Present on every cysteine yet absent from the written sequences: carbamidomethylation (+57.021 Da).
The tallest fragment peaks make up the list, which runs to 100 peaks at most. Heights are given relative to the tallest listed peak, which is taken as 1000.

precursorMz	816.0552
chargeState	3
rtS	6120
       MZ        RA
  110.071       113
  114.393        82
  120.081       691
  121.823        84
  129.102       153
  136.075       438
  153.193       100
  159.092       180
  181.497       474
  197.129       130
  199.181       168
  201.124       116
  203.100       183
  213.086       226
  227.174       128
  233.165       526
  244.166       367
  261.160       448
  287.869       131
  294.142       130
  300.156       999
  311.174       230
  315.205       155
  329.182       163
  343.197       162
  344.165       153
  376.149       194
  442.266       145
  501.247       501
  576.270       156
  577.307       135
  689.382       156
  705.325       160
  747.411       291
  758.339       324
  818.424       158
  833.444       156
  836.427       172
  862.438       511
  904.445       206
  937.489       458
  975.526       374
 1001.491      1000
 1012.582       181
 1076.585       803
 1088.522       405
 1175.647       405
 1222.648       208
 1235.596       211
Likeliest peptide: IFVDITM(ox)PDYFSPWQM(ox)QAPK, 0.90
Modifications: oxidation on M7 and oxidation on M16
Molecular formula: C114H164N24O32S2
Error: +2.2 ppm
Intensity explained: 46%
Backbone bonds with an ion: 9 of 19
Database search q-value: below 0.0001
Protein: Trypsin domain-containing protein (TGME49_262920, S8F4S0)
Residues: 171-190
Neutral mass: 2445.144 Da
Order not fixed by the main ion series: I1-F2, V3-T6, P8-Y10, W14-Q17, P19-K20
Peak annotations:
120.081  immonium F
129.102  y1-H2O
136.075  immonium Y
159.092  immonium W
233.165  a2
244.166  y2
261.160  b2
315.205  y3
376.149  int. PDY
501.247  y8(2+)
689.382  b6
818.424  b7-H2O
836.427  b7
904.445  y7
937.489  y8-CH4SO
1001.491  y8
1088.522  y9
1235.596  y10

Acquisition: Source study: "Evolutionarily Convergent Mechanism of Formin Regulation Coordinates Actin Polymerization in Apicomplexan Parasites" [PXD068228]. The sample was sourced from Toxoplasma gondii ME49. Recorded for this sample: strain: ME49; extract: in-gel tryptic digest. Proteins were digested with trypsin. Instrument: Orbitrap Eclipse.